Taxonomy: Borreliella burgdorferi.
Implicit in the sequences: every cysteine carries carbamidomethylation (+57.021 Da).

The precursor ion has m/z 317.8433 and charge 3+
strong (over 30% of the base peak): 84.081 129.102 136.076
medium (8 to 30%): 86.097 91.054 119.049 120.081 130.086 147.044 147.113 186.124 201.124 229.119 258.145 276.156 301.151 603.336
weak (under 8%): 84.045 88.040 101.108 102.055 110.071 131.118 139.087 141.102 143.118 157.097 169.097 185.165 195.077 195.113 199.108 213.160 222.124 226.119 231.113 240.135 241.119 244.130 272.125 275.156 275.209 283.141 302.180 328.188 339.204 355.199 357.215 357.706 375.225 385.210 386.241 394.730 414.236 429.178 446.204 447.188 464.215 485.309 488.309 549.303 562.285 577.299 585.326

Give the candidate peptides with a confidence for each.
YKGN(deam)LIDK, probability 98%

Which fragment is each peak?
147.113 (y1), 375.225 (y3), 488.309 (y4), 603.336 (y5), 394.730 (y7^2), 464.215 (b4), 577.299 (b5), 129.102 (y1-18), 130.086 (y1-17), 244.130 (y2-18), 357.215 (y3-18), 585.326 (y5-18), 446.204 (b4-18), 447.188 (b4-17), 549.303 (a5), 301.151 (internal KGN(deam)), 414.236 (internal KGN(deam)L), 84.081 (immonium K-17), 86.097 (immonium L/I), 88.040 (immonium D), 101.108 (immonium K), 136.076 (immonium Y)